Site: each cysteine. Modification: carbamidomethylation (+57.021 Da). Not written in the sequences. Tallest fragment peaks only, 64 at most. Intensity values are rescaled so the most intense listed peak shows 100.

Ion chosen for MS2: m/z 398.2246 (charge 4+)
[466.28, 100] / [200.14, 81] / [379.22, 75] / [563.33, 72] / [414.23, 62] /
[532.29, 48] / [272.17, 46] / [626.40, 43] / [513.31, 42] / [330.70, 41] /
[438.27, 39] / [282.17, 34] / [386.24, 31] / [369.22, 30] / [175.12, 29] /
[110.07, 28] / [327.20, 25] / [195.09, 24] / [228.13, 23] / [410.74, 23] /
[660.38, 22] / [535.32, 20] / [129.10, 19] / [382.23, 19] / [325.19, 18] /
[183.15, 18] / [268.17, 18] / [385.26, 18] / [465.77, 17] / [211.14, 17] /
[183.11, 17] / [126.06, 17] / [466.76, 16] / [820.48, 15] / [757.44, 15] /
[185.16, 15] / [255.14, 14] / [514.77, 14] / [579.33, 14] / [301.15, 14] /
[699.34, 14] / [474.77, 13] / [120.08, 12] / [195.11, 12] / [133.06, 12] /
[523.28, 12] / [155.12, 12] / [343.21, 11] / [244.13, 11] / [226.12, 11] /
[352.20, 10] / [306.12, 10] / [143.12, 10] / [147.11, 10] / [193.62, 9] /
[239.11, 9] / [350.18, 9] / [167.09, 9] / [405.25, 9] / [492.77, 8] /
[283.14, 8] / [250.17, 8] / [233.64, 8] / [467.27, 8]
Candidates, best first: {"DKGIIDQGHIQLPR": "confident, 99%"}
PTMs: none | Monoisotopic mass: 1588.8685 Da | Error: +0.5 ppm | Intensity explained: 33% | Bond coverage: 12 of 13 | Source protein: Trinucleotide repeat-containing gene 6C protein (TNRC6C, Q9HCJ0) | Position in protein: 633-646
Peaks accounted for: 110.07 imm H, 175.12 y1, 226.12 b2-H2O, 244.13 b2, 255.14 y2-NH3, 272.17 y2, 283.14 b3-H2O, 301.15 b3, 382.23 y6^2+, 385.26 y3, 386.24 a4, 410.74 y7^2+, 414.23 b4, 474.77 y8^2+, 513.31 y4, 523.28 y9-H2O^2+, 532.29 y9^2+, 626.40 y5, 820.48 y7

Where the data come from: Sample: Homo sapiens. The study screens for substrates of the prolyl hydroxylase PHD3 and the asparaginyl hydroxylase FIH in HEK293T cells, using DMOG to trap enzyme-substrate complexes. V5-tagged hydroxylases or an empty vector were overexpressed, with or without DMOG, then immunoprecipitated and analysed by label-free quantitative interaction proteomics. The sample: strain: HEK293T; medium: DMEM with 10% fetal calf serum and 2 mM glutamine; method: Q Exactive, HCD, label-free. Protease: trypsin. The fragmentation method was HCD.